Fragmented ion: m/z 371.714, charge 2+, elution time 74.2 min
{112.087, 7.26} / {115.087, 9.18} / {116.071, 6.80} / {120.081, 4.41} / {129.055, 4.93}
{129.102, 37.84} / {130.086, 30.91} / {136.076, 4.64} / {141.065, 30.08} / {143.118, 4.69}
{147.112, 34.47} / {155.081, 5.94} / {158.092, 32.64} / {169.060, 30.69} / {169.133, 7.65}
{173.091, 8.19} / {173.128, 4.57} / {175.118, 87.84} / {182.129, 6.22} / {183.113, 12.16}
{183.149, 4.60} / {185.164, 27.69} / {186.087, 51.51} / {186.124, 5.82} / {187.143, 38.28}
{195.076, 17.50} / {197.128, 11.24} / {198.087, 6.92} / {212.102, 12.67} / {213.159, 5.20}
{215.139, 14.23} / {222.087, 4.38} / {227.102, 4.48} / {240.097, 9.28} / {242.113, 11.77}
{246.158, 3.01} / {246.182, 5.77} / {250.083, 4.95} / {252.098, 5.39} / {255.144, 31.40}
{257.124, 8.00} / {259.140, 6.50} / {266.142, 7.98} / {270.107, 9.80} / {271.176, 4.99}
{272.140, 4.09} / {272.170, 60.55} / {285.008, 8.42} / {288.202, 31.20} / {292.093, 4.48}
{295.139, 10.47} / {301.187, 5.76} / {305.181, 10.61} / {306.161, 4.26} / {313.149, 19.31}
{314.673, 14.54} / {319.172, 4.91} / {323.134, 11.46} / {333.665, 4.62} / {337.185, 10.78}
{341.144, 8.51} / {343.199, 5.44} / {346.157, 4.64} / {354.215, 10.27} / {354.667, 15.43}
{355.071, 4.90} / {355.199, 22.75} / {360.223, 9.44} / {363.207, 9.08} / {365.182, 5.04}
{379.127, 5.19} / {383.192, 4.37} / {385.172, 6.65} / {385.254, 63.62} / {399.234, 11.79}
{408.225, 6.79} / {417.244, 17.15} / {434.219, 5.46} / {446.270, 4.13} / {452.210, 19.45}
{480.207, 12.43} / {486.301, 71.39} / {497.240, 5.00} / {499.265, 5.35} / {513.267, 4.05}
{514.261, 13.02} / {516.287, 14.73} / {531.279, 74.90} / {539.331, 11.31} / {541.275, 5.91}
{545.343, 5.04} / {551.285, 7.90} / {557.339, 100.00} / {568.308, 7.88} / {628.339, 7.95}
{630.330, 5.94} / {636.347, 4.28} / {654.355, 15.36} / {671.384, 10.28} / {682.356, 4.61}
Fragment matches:
- immonium R-NH3, 112.087
- AT-H2O internal, 155.081
- a(2), 158.092
- b(2)-NH3, 169.060
- AT internal, 173.091
- y(1), 175.118
- b(2), 186.087
- TI-CO internal, 187.143
- TI-H2O internal, 197.128
- TI internal, 215.139
- b(3)-NH3, 240.097
- y(2)-NH3, 255.144
- b(3), 257.124
- y(2), 272.170
- b(4)-NH3, 341.144
- y(3), 385.254
- y(4), 486.301
- y(5)-H2O, 539.331
- b(6)-NH3, 551.285
- y(5), 557.339
- b(6), 568.308
- y(6)-NH3, 654.355
- y(6), 671.384
Best candidate: ANATIPR
Match probability: 99%
PTMs: none
Molecular formula: C31H55N11O10
Monoisotopic mass: 741.4133 Da
Explained intensity: 46%
Bond coverage: 6 of 6
From protein: Glycosyl transferase (VC_0234, Q9KVB2)
Precursor neutral mass: 741.413 Da

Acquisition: Sample origin: Vibrio cholerae O1 biovar El Tor str. N16961. Experimental condition: material: cell lysate immunoprecipitate; genotype: wild type with SPA-tagged vcdP over-expression plasmid; treatment: anti-FLAG pull-down; medium: LB; time: mid-log phase. Protein digestion was performed with trypsin. Acquisition details: instrument Q Exactive Plus, fragmentation HCD.